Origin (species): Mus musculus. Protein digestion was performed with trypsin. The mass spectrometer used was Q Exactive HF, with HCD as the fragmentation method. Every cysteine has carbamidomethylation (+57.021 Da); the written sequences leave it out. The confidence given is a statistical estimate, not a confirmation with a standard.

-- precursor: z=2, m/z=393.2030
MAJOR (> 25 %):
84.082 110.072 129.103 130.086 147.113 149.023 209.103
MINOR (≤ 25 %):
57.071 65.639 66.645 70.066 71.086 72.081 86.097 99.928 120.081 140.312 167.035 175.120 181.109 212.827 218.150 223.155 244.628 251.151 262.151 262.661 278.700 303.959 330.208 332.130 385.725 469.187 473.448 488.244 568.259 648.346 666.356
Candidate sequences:
1. HAMEVAK - confident
Modifications: none; Calculated monoisotopic mass: 784.3902 Da; Error: +1.6 ppm; Explained intensity: 59%; Cleavages seen: 5 of 6
What each peak is:
72.081,imm V
84.082,imm K-NH3
110.072,imm H
129.103,y1-H2O
130.086,y1-NH3
147.113,y1
181.109,a2
209.103,b2
218.150,y2
332.130,int(AME)
469.187,b4
568.259,b5
648.346,y6